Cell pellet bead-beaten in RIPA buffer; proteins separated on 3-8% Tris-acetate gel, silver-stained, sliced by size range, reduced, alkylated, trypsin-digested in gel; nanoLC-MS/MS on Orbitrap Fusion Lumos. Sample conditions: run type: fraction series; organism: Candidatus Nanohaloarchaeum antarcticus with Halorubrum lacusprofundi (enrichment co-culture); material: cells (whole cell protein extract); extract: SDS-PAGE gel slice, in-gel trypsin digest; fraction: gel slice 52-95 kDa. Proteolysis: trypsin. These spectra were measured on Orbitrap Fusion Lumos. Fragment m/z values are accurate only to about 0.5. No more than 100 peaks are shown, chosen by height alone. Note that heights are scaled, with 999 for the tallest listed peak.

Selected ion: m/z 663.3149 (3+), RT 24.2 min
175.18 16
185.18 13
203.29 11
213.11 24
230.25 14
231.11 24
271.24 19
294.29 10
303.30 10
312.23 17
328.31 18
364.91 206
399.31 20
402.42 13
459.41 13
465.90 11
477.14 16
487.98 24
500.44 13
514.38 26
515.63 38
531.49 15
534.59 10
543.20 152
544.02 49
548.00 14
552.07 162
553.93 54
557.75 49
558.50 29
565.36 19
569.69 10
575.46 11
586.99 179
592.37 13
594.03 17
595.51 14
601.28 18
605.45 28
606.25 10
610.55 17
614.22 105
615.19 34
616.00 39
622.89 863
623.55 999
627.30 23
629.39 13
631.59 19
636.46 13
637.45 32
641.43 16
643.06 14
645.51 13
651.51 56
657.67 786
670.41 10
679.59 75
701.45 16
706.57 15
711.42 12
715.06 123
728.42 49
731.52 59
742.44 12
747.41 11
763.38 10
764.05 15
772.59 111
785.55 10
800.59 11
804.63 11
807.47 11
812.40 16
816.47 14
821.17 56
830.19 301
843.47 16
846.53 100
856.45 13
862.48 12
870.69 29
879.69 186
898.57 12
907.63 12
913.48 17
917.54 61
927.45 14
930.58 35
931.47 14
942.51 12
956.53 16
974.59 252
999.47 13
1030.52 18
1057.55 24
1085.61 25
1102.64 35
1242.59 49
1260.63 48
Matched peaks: 728.42 (y6); 364.91 (y6++); 930.58 (y8 +SD); 557.75 (y10++ +AI); 679.59 (y12++ +KD); 715.06 (y13++ +A); 772.59 (y14++ +D); 830.19 (y15++ +D); 879.69 (y16++ +V); 586.99 (y16+++); 231.11 (b2 +ET); 1260.63 (b12); 213.11 (b2-H2O); 543.20 (b5-NH3); 1242.59 (b12-H2O); 846.53 (a8); 614.22 (b6-NH3 or y17-H2O+++); 657.67 (parent-H2O+++); 544.02 (b5-NH3 iso1); 931.47 (y8 iso1)
Putative IDs:
* ETVDDAKDAISDGPDRQR [almost certain]
Calculated monoisotopic mass: 1986.9243 Da; Error: -0.7 ppm; Explained intensity: 42%; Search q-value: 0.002